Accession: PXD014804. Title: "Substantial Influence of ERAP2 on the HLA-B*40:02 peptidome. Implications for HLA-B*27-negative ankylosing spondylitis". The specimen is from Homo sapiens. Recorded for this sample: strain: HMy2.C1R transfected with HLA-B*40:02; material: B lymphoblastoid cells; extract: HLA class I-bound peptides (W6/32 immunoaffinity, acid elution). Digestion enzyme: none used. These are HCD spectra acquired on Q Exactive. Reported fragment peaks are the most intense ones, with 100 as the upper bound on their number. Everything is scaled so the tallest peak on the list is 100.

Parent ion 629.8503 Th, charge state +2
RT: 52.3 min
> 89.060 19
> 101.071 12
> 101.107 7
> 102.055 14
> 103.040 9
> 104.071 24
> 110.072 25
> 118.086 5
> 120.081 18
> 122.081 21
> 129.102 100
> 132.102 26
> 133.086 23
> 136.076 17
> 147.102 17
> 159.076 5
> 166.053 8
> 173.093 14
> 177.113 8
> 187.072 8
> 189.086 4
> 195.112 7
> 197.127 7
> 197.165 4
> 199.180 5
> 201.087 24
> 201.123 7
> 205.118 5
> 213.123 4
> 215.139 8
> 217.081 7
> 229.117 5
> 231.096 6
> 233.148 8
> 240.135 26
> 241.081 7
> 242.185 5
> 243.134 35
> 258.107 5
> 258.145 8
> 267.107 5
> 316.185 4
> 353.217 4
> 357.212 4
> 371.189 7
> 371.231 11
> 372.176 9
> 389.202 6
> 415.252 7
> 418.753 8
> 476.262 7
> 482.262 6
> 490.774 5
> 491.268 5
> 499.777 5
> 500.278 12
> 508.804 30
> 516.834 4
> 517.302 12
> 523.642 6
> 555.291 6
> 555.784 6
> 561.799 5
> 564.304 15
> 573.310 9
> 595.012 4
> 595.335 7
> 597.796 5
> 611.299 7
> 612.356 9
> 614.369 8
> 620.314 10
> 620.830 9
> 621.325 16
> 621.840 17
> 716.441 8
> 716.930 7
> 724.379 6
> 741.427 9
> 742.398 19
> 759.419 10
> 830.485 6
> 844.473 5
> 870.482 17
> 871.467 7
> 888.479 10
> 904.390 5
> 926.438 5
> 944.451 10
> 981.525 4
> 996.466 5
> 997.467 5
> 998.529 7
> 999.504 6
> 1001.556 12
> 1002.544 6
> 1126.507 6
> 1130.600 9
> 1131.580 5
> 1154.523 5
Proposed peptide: KEIEELKQEL [99%]
Molecular formula: C55H95N13O20 | Theoretical neutral mass: 1257.6816 Da | Matched intensity: 34% | Bonds covered: 8 of 9 | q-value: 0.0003 | From protein: Aminoacyl tRNA synthase complex-interacting multifunctional protein 1 (AIMP1, Q12904) | Residues: 57-66 | Taxon: Homo sapiens
Identified fragments: Imm-Q at 101.071; a1 at 101.107; Imm-E at 102.055; y1 at 132.102; b2-H2O at 240.135; y2-H2O at 243.134; b2 at 258.145; b3-H2O at 353.217; y3-H2O at 371.189; b3 at 371.231; y3-NH3 at 372.176; y3 at 389.202; b4-H2O at 482.262; b8-H2O^2 at 490.774; b8-NH3^2 at 491.268; b8^2 at 499.777; b4 at 500.278; y4 at 517.302; b9-H2O^2 at 555.291; b9-NH3^2 at 555.784; b9^2 at 564.304; b5-H2O at 611.299; precursor-NH3^2 at 621.325; b6-H2O at 724.379; y6-H2O at 741.427; b6 at 742.398; y6 at 759.419; b7 at 870.482; y7 at 888.479; b8-NH3 at 981.525; y8 at 1001.556; y9 at 1130.600